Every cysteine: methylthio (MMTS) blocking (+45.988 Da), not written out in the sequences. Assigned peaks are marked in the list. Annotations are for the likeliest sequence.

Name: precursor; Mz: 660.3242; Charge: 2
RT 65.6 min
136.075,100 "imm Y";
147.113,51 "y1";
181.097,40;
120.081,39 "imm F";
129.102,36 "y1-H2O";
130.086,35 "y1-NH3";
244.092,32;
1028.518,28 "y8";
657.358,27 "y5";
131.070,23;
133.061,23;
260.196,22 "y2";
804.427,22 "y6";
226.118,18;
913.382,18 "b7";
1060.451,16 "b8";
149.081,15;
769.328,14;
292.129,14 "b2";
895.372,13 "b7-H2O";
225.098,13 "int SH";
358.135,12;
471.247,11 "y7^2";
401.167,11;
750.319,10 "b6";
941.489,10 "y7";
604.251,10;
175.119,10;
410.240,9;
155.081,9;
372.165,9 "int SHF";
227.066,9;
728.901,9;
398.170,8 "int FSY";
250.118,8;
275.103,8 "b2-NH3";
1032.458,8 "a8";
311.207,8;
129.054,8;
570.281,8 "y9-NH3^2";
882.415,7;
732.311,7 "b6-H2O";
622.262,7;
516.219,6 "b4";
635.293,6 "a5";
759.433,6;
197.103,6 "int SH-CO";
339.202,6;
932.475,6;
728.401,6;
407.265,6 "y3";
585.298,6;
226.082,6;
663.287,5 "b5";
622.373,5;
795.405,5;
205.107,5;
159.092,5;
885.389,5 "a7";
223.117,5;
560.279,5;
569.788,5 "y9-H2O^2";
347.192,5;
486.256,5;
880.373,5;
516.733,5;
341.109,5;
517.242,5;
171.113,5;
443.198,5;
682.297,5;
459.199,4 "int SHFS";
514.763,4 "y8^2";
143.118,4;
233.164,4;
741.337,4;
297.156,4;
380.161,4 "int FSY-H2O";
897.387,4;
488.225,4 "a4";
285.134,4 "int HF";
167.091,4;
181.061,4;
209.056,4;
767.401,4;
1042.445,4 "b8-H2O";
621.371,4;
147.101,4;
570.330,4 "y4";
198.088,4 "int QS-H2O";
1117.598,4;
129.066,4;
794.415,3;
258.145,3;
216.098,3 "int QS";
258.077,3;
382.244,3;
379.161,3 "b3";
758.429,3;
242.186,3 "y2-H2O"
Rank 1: YQSHFSYFIK (very high)
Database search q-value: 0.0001
Measured neutral mass: 1318.634 Da
Order not fixed by the main ion series: Y1-Q2

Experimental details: The sample was prepared from Marchantia polymorpha. The protease here was trypsin. Mass spectrometer Orbitrap Exploris 480, fragmentation HCD.